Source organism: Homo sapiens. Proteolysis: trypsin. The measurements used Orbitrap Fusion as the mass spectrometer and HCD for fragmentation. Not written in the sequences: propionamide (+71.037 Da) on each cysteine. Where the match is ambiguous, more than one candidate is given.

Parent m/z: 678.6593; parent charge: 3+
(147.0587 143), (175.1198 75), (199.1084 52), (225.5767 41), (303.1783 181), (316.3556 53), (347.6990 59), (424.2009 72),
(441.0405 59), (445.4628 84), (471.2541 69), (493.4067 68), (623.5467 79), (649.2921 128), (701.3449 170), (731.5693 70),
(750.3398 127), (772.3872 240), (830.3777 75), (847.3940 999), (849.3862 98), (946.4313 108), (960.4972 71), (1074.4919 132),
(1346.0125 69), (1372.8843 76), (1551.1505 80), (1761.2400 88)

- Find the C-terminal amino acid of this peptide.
  R = arginine.

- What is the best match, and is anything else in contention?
  - KAEAATEACQLPTSSGDAGR - confident

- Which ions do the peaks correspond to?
  y9 847.39, b8 772.39, y3 303.18, b7 701.34, b10 1074.49, y7 649.29, y8 750.34, b9 946.43, y1 175.12, y9 2+ 424.20, b5 471.25, int(PT) 199.11

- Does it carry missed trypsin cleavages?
  Uncut after K1; total 1.

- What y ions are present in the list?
  y1, y3, y7, y8 and y9.

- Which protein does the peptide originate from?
  DCN1-like protein 3 (DCUN1D3, Q8IWE4), residues 58 to 77.